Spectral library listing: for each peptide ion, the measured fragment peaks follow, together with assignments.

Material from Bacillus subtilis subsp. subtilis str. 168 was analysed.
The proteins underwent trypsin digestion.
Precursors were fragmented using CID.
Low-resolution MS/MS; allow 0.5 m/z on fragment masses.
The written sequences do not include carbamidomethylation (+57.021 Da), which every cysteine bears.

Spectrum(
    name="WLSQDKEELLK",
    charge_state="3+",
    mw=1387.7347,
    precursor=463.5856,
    peaks=[(159.1, 2), (170.1, 16), (196.2, 8), (201.2, 2), (224.2, 8), (229.1, 5), (235.2, 2), (255.2, 7), (260.2, 2, "y(2)"), (272.2, 14, "a(2)"), (283.2, 5), (300.2, 7, "b(2)"), (345.3, 22), (346.3, 2), (362.4, 3), (370.5, 2), (371.4, 4), (373.4, 5, "y(3)"), (380.5, 6, "y(6)++"), (386.9, 9), (421.7, 2), (426.9, 2), (435.7, 5), (437.5, 3), (442.5, 2), (445.3, 3), (446.3, 6), (448.7, 14), (452.0, 26), (454.1, 7), (455.1, 3), (458.0, 15, "precursor-H2O+++"), (486.5, 2), (493.2, 4), (502.4, 9, "y(4)"), (536.6, 3), (545.4, 100, "y(9)++"), (556.9, 3), (565.3, 2), (580.0, 56), (581.1, 14), (588.4, 8), (589.4, 3), (593.2, 8, "y(10)-H2O++ or y(10)-NH3++"), (594.0, 2), (599.4, 2), (602.0, 88, "y(10)++"), (603.1, 2), (612.2, 2), (613.3, 11), (621.1, 13), (622.1, 5), (629.6, 2), (630.3, 3, "b(5)"), (631.5, 8, "y(5)"), (634.4, 2), (637.2, 2), (693.4, 2), (701.5, 14), (702.5, 6), (741.4, 3), (870.4, 2), (999.5, 3), (1112.7, 3)]
)
Probability: 99%